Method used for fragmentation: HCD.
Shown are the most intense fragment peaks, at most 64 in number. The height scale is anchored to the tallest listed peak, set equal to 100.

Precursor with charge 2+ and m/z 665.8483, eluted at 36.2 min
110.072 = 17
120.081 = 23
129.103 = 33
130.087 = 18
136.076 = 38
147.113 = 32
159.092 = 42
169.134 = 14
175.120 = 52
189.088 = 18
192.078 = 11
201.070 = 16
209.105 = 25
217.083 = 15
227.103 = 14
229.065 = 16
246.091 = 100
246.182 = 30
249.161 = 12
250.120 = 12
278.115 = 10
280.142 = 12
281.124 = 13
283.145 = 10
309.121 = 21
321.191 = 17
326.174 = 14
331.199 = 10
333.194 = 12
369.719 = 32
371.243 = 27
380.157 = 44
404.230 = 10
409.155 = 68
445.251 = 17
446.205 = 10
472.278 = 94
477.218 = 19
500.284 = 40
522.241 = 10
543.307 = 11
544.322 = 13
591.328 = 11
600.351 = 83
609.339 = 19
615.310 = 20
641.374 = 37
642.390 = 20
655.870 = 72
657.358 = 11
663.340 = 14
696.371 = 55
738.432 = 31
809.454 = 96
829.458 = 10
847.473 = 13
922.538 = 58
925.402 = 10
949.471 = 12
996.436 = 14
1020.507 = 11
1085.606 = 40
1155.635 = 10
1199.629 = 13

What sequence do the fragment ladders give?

The precursor's neutral mass is 1329.682 Da, given m/z 665.8483 and charge 2+.

Start at 19.018 (water plus a proton) and follow the y series from the C-terminus:
y1 147.113: +128.095 = K
y2 246.182: +99.069 = V
y4 472.278: +226.096 = a gap, perhaps E + P
y5 609.339: +137.061 = H
y6 696.371: +87.032 = S
y7 809.454: +113.083 = L/I
y8 922.538: +113.084 = L/I
y9 1085.606: +163.068 = Y
Mass difference, last y ion to MH+: 245.08 = a gap, perhaps M + N

With a proton (1.007) as the starting point, the b ladder from the N-terminus reads:
b2 246.091: +245.084 = a gap, perhaps M + N
b3 409.155: +163.064 = Y
b4 522.241: +113.086 = L/I

Sequence with mass gaps: (245.084 Da)YLLSH(226.096 Da)VK. Read L as L or I.

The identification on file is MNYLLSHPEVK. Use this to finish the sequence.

- MN: calculated 245.083, observed 245.084
- PE: calculated 226.095, observed 226.096
Peptide mass: 1329.675 Da (calculated).

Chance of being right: 99%
Fragment matches: 147.113 -> y1+ | 246.182 -> y2+ | 472.278 -> y4+ | 609.339 -> y5+ | 696.371 -> y6+ | 809.454 -> y7+ | 922.538 -> y8+ | 1085.606 -> y9+ | 543.307 -> y9++ | 246.091 -> b2+ | 409.155 -> b3+ | 522.241 -> b4+ | 129.103 -> y1-H2O+ | 130.087 -> y1-NH3+ | 591.328 -> y5-H2O+ | 229.065 -> b2-NH3+ | 227.103 -> internal PE | 250.120 -> internal NY-CO | 278.115 -> internal NY | 326.174 -> internal PEV | 110.072 -> immonium H | 136.076 -> immonium Y